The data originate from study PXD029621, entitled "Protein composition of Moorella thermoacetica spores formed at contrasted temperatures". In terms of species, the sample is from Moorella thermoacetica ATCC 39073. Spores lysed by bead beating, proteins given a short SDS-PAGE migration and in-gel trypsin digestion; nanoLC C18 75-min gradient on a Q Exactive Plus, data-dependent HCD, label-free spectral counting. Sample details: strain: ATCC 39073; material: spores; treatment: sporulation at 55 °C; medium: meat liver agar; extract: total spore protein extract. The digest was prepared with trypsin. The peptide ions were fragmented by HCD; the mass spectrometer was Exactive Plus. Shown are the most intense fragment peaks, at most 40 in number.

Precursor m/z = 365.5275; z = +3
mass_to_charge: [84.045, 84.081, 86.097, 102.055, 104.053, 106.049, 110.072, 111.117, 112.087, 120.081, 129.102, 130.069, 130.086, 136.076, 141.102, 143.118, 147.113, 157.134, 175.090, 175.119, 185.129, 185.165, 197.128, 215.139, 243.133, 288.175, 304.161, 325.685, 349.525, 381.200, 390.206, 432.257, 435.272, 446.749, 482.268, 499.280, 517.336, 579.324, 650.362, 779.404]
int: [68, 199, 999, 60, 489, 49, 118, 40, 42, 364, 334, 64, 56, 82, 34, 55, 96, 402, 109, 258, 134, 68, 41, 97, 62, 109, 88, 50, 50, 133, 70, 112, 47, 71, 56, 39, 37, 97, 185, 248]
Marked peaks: imm(L/I) at 86.097 | imm(M) at 104.053 | int(AI-28) at 157.134 | imm(F) at 120.081 | y(1) at 175.119 | y(6) at 779.404 | imm(K-17) at 84.081 | y(5) at 650.362 | int(AI) at 185.129 | y(6)-18^2 at 381.200 | y(3) at 432.257 | a(2) at 175.090 | a(3) at 288.175 | int(IE-28) at 215.139 | y(4) at 579.324 | y(2) at 304.161 | y(7)^2 at 446.749 | y(6)^2 at 390.206 | imm(E-18) at 84.045 | int(IE) at 243.133 | imm(E) at 102.055 | y(8)^2 at 482.268 | y(5)^2 at 325.685 | imm(R-17) at 112.087
Putative peptide: MAIEAFKER (confidence 99%)
PTMs: none; Bond coverage: 8 of 8; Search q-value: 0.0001; Neutral mass: 1093.561 Da